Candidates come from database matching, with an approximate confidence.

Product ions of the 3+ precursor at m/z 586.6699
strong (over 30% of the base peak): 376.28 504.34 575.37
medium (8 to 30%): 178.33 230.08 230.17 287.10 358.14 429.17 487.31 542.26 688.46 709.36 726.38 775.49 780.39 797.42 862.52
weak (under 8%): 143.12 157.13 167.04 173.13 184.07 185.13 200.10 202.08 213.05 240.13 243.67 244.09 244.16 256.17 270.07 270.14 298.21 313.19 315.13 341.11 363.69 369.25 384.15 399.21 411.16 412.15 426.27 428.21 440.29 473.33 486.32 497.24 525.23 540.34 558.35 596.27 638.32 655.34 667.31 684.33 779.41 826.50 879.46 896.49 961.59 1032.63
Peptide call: NDGAAILAAVSSIAQK[+229.1629]
P(correct): 99%
Formula: C73[13C]4H133N20[15N]O25; Mass error: -0.4 ppm; Species: Homo sapiens; Measured neutral mass: 1756.988 Da
Annotation:
y1 +K[+229.1629]: 376.28
y2 +Q: 504.34
y3 +A: 575.37
y4 +I: 688.46
y5 +S: 775.49
y6 +S: 862.52
y7 +V: 961.59
y8 +A: 1032.63
b2 +ND: 230.08
b3 +G: 287.10
b4 +A: 358.14
b5 +A: 429.17
b6 +I: 542.26
b7 +L: 655.34
b8 +A: 726.38
b9 +A: 797.42
b10 +V: 896.49
y2-H2O: 486.32
y2-NH3: 487.31
y2-NH3++: 244.16
y3-NH3: 558.35
b2-NH3: 213.05
b3-NH3: 270.07
b4-NH3: 341.11
b5-H2O: 411.16
b5-NH3: 412.15
b6-NH3: 525.23
b7-NH3: 638.32
b8-NH3: 709.36
b9-H2O: 779.41
b9-NH3: 780.39
b10-NH3: 879.46
a2: 202.08
int. AI-CO: 157.13
int. AI: 185.13
int. AQ: 200.10
int. DGA: 244.09
int. AAI: 256.17
int. AIL: 298.21
int. IAQ: 313.19
int. DGAA: 315.13
int. AAIL: 369.25
intact tag: 230.17

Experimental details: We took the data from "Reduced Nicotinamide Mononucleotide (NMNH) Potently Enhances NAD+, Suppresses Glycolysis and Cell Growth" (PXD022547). Source species: Homo sapiens. Sample conditions: material: cultured cells. Digestion: trypsin. Recorded with HCD fragmentation (instrument: Orbitrap Fusion Lumos).